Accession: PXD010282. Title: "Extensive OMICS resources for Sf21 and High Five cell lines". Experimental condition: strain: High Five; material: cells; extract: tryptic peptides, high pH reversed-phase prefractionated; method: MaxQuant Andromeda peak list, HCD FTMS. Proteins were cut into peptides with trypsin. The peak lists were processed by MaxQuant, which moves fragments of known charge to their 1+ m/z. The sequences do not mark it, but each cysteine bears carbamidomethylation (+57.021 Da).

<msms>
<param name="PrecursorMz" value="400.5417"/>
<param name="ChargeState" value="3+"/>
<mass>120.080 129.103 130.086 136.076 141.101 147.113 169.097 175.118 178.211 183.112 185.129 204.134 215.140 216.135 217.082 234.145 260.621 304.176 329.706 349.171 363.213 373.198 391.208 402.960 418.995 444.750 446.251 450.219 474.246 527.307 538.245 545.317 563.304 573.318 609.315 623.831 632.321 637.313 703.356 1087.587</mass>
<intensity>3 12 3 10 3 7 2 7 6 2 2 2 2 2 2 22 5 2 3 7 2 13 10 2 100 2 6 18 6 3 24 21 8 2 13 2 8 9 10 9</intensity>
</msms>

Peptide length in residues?
Its length is 10 residues.

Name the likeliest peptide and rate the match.
RFSM[+15.9949]VITDSK - high, 99%

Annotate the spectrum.
147.113 = y1, 234.145 = y2, 349.171 = y3, 450.219 = y4, 563.304 = y5, 304.176 = b2, 391.208 = b3, 538.245 = b4, 637.313 = b5, 129.103 = y1-H2O, 130.086 = y1-NH3, 216.135 = y2-H2O, 373.198 = b3-H2O, 474.246 = b4-CH4SO, 260.621 = b4-H2O^2, 573.318 = b5-CH4SO, 363.213 = a3, 609.315 = a5, 120.080 = imm(F)

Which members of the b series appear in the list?
b2, b3, b4 and b5.

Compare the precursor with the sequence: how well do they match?
The error is +1.4 ppm relative to the theoretical m/z of 400.5411.

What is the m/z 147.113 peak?
You are looking at y1 at m/z 147.113, which corresponds to the last residue (K), charge 1+.